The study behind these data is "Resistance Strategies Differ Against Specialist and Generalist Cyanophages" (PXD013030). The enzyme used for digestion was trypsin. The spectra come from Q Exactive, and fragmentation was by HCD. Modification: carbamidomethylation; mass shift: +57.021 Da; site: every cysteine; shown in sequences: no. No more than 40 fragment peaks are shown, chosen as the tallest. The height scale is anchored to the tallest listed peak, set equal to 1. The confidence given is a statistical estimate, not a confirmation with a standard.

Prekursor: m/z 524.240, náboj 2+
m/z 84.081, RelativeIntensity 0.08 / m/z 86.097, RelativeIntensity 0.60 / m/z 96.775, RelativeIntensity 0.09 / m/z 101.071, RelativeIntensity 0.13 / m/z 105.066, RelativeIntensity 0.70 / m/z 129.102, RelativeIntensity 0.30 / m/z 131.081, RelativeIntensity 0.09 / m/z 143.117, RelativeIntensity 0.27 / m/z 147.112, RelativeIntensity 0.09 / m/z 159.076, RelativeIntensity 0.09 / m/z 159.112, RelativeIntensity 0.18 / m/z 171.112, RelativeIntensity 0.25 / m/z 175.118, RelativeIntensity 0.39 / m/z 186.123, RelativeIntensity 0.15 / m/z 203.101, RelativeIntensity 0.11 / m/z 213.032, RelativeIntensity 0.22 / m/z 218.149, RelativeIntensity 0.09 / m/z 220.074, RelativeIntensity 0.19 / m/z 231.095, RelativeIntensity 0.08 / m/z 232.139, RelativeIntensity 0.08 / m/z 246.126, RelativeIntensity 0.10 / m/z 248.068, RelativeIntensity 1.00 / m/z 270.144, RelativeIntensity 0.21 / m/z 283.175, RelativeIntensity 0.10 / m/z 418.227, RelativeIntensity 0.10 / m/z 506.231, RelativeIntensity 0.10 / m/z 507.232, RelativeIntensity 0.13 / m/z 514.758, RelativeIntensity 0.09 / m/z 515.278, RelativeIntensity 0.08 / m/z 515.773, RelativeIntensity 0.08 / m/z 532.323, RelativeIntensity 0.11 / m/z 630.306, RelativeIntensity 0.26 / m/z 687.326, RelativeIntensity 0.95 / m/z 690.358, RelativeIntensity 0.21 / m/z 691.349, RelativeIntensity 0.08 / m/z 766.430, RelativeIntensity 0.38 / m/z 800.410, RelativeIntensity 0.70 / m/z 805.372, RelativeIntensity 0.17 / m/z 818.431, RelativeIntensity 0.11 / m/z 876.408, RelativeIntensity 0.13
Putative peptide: SCIGPDAEAK
Assignment confidence: 0.99
Modified residues: only the fixed ones
Molecular formula: C42H70N12O17S
Calculated monoisotopic mass: 1046.4703 Da
Precursor neutral mass: 1046.465 Da
Peptide ends: one end was not made by the enzyme
Order not shown by the fragments: S1-C2, P5-D6, A7-E8
Peaks accounted for: 248.068 = b2; 687.326 = y7; 800.410 = y8; 86.097 = immonium L/I; 129.102 = y1-H2O; 143.117 = internal-IG-CO; 630.306 = y6; 171.112 = internal-IG; 220.074 = a2; 418.227 = y4; 218.149 = y2; 147.112 = y1; 84.081 = immonium K-NH3